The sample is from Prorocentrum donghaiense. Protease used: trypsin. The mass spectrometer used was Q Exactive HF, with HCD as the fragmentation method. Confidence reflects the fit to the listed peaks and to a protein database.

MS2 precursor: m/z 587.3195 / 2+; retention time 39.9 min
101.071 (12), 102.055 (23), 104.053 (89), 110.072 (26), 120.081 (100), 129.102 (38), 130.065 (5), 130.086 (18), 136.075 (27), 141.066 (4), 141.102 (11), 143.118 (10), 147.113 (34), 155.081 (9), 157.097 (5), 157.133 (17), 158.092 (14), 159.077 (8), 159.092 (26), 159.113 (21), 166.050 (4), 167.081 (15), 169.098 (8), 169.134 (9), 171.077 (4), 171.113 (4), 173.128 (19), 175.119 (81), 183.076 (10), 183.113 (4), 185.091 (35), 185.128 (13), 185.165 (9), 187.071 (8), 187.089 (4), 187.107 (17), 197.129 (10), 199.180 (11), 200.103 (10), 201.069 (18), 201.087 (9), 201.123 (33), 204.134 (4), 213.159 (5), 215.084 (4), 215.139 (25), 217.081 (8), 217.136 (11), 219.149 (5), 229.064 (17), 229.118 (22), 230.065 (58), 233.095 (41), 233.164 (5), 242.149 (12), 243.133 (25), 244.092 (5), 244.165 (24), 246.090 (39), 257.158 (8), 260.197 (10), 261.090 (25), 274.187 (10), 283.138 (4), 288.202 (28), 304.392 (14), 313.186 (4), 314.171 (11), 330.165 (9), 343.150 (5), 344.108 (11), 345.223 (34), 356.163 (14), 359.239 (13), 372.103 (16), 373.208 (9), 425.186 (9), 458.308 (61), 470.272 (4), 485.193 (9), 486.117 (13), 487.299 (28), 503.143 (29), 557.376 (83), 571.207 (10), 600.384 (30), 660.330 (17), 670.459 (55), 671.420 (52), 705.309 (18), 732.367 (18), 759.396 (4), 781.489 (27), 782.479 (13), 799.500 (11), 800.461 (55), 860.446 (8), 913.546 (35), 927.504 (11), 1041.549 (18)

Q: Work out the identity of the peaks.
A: {"y1 +R": 175.119, "y2 +L": 288.202, "y3 +A": 359.239, "y4 +Q": 487.299, "y5 +I": 600.384, "y6 +A": 671.420, "y7 +E": 800.461, "y8 +L": 913.546, "b2 +EM": 261.090, "y1-17": 158.092, "y4-17": 470.272, "b3-18": 356.163, "a1": 102.055, "a2": 233.095, "int. AIQ": 313.186, "int. LEA": 314.171, "Imm-Q": 101.071, "Imm-M": 104.053}

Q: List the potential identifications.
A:
1. EMLEAIQALR - confident

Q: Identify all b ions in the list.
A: b2.

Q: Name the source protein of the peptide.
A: Uncharacterized protein (PCOR1329_LOCUS43130, A0ABN9TWZ5, Prorocentrum cordatum), residues 85 to 94 (not unique: other genes encoding it, 2).

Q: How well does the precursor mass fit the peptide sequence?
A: Against the calculated m/z of 587.3184, the error is +1.8 ppm.